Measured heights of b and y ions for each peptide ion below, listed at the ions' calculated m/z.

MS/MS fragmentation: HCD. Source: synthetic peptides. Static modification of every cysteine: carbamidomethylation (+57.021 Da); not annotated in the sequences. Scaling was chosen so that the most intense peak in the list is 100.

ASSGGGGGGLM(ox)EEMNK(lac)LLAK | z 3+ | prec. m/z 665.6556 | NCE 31
147.113 = 70.7 (y1)
159.076 = 100.0 (b2)
218.150 = 99.9 (y2)
303.130 = 18.6 (b4)
331.234 = 38.9 (y3)
360.151 = 7.3 (b5)
379.742 = 3.0 (y6²⁺)
417.173 = 10.7 (b6)
444.318 = 34.4 (y4)
445.262 = 14.7 (y7²⁺)
474.194 = 6.1 (b7)
588.237 = 6.5 (b9)
644.434 = 16.4 (y5)
647.823 = 2.0 (y10²⁺)
701.321 = 12.3 (b10)
704.365 = 9.8 (y11²⁺)
732.875 = 1.5 (y12²⁺)
758.477 = 54.2 (y6)
761.386 = 3.0 (y13²⁺)
776.324 = 28.3 (b16²⁺)
846.918 = 2.3 (y16²⁺)
848.357 = 6.4 (b11)
875.429 = 1.7 (y17²⁺)
889.408 = 1.0 (b18²⁺)
889.518 = 66.5 (y7)
962.461 = 6.2 (y19²⁺)
977.399 = 12.1 (b12)
1018.560 = 25.8 (y8)
1106.442 = 7.2 (b13)
1147.603 = 33.4 (y9)
1237.482 = 1.6 (b14)
1294.638 = 15.6 (y10)
1351.525 = 5.0 (b15)
1551.641 = 1.3 (b16)

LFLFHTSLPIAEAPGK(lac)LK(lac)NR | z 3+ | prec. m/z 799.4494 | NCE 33
175.119 = 15.2 (y1)
261.160 = 5.6 (b2)
289.162 = 4.3 (y2)
478.780 = 42.6 (y7²⁺)
489.278 = 9.0 (y3)
514.298 = 4.4 (y8²⁺)
528.797 = 11.0 (b9²⁺)
602.362 = 13.2 (y4)
846.451 = 6.6 (b7)
859.500 = 16.3 (y6)
956.552 = 100.0 (y7)
959.535 = 17.2 (b8)
1027.589 = 11.4 (y8)
1156.632 = 6.2 (y9)
1169.672 = 7.4 (b10)
1227.669 = 4.1 (y10)
1240.709 = 6.0 (b11)
1369.751 = 4.7 (b12)

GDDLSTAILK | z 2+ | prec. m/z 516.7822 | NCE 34
147.113 = 15.1 (y1)
173.056 = 36.6 (b2)
260.197 = 29.3 (y2)
288.083 = 56.6 (b3)
373.281 = 10.7 (y3)
401.167 = 2.5 (b4)
444.318 = 8.2 (y4)
488.199 = 0.9 (b5)
545.366 = 19.9 (y5)
632.398 = 100.0 (y6)
745.482 = 21.9 (y7)
860.509 = 24.0 (y8)

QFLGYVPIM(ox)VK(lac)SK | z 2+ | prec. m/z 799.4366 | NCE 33
147.113 = 32.9 (y1)
234.145 = 6.2 (y2)
276.134 = 33.1 (b2)
389.218 = 17.3 (b3)
434.261 = 20.8 (y3)
445.754 = 8.5 (y7²⁺)
533.329 = 9.7 (y4)
609.303 = 6.6 (b5)
680.365 = 12.7 (y5)
890.502 = 100.0 (y7)
989.570 = 23.4 (y8)
1209.655 = 16.8 (y10)
1322.739 = 10.5 (y11)

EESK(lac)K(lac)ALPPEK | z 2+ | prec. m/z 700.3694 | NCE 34
147.113 = 15.3 (y1)
259.092 = 5.1 (b2)
276.155 = 5.5 (y2)
373.208 = 17.4 (y3)
470.261 = 100.0 (y4)
583.345 = 4.4 (y5)
654.382 = 12.4 (y6)
817.394 = 2.5 (b6)
854.498 = 15.5 (y7)
1141.646 = 4.2 (y9)

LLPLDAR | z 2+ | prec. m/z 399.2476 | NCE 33
175.119 = 17.0 (y1)
227.175 = 8.9 (b2)
246.156 = 100.0 (y2)
286.164 = 27.2 (y5²⁺)
342.706 = 0.8 (y6²⁺)
361.183 = 32.5 (y3)
474.267 = 38.8 (y4)
571.320 = 68.0 (y5)
684.404 = 1.5 (y6)

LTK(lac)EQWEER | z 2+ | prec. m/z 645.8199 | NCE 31
175.119 = 100.0 (y1)
215.139 = 10.0 (b2)
304.162 = 15.1 (y2)
310.145 = 0.3 (y4²⁺)
415.255 = 3.7 (b3)
433.204 = 7.3 (y3)
538.754 = 11.0 (y7²⁺)
544.298 = 1.8 (b4)
589.278 = 7.1 (y8²⁺)
619.283 = 9.9 (y4)
672.356 = 2.5 (b5)
747.342 = 20.7 (y5)
876.385 = 31.6 (y6)
1076.501 = 23.0 (y7)
1177.548 = 2.5 (y8)

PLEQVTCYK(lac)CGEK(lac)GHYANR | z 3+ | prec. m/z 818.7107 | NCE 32
145.085 = 3.4 (y2²⁺)
175.119 = 94.7 (y1)
211.144 = 38.2 (b2)
289.162 = 23.6 (y2)
330.664 = 2.1 (y5²⁺)
340.187 = 39.5 (b3)
359.175 = 19.5 (y6²⁺)
360.199 = 100.0 (y3)
468.245 = 21.3 (b4)
523.262 = 51.2 (y4)
567.314 = 20.0 (b5)
660.321 = 38.6 (y5)
668.361 = 6.5 (b6)
717.343 = 15.8 (y6)
917.459 = 15.4 (y7)
991.455 = 5.5 (b8)
1046.501 = 9.3 (y8)
1083.485 = 11.3 (b17²⁺)
1103.523 = 23.0 (y9)

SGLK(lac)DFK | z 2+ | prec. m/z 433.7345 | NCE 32
145.061 = 41.6 (b2)
147.113 = 64.3 (y1)
258.145 = 10.8 (b3)
287.148 = 1.3 (b5²⁺)
294.181 = 87.9 (y2)
305.166 = 2.8 (y4²⁺)
361.708 = 18.2 (y5²⁺)
390.219 = 13.5 (y6²⁺)
409.208 = 31.2 (y3)
458.261 = 8.4 (b4)
573.288 = 11.8 (b5)
609.324 = 100.0 (y4)
720.356 = 3.3 (b6)
722.408 = 34.8 (y5)
779.430 = 41.0 (y6)

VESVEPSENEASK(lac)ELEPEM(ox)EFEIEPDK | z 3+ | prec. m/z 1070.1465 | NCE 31
147.113 = 28.8 (y1)
229.118 = 26.3 (b2)
262.140 = 10.4 (y2)
316.150 = 60.4 (b3)
359.193 = 100.0 (y3)
415.219 = 17.0 (b4)
488.235 = 41.4 (y4)
544.261 = 42.8 (b5)
577.258 = 10.1 (y9²⁺)
601.319 = 4.0 (y5)
641.314 = 2.5 (b6)
690.305 = 95.2 (y11²⁺)
728.346 = 5.9 (b7)
730.362 = 14.5 (y6)
754.827 = 5.1 (y12²⁺)
794.355 = 6.0 (b14²⁺)
811.369 = 9.7 (y13²⁺)
857.389 = 7.4 (b8)
877.430 = 18.9 (y7)
915.418 = 5.7 (b16²⁺)
971.432 = 7.3 (b9)
1006.473 = 18.6 (y8)
1054.983 = 1.8 (y17²⁺)
1100.474 = 16.5 (b10)
1119.504 = 0.9 (y18²⁺)
1153.508 = 10.2 (y9)
1171.511 = 12.6 (b11)
1258.543 = 8.1 (b12)
1282.551 = 4.8 (y10)
1284.563 = 1.5 (y21²⁺)
1333.089 = 7.6 (y22²⁺)
1361.102 = 0.9 (b23²⁺)
1379.604 = 82.5 (y11)
1397.610 = 0.6 (y23²⁺)
1458.659 = 7.8 (b13)
1508.646 = 4.3 (y12)
1587.702 = 2.2 (b14)
1750.773 = 3.6 (y14)
1829.829 = 0.4 (b16)

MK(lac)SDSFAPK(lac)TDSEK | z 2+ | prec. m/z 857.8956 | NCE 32
147.113 = 20.0 (y1)
276.155 = 3.7 (y2)
332.164 = 56.2 (b2)
363.187 = 9.7 (y3)
419.196 = 37.3 (b3)
438.719 = 0.3 (y7²⁺)
478.214 = 12.6 (y4)
534.223 = 5.8 (b4)
579.262 = 19.9 (y5)
621.255 = 6.5 (b5)
648.801 = 0.4 (y11²⁺)
692.317 = 5.1 (y12²⁺)
720.322 = 0.8 (b12²⁺)
779.378 = 2.7 (y6)
792.375 = 7.6 (y13²⁺)
839.360 = 5.4 (b7)
876.431 = 100.0 (y7)
947.468 = 34.0 (y8)
1094.536 = 13.3 (y9)
1136.529 = 0.6 (b9)
1181.568 = 35.8 (y10)
1296.595 = 12.9 (y11)
1352.604 = 1.9 (b11)
1383.627 = 58.3 (y12)

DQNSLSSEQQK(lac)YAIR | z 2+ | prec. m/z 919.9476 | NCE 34
175.119 = 42.3 (y1)
244.093 = 36.2 (b2)
288.203 = 7.7 (y2)
358.136 = 15.3 (b3)
359.240 = 24.8 (y3)
445.168 = 17.2 (b4)
522.303 = 24.7 (y4)
722.420 = 14.4 (y5)
850.478 = 18.2 (y6)
978.537 = 25.6 (y7)
1107.579 = 20.1 (y8)
1194.611 = 46.1 (y9)
1281.643 = 100.0 (y10)
1394.727 = 24.3 (y11)
1481.759 = 17.7 (y12)
1595.802 = 11.3 (y13)

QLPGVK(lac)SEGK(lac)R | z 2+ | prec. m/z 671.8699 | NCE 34
175.119 = 18.4 (y1)
242.150 = 13.3 (b2)
432.257 = 8.0 (y3)
551.299 = 93.2 (y9²⁺)
561.299 = 4.0 (y4)
648.331 = 27.1 (y5)
848.447 = 28.1 (y6)
947.516 = 6.1 (y7)
1004.537 = 19.4 (y8)
1101.590 = 100.0 (y9)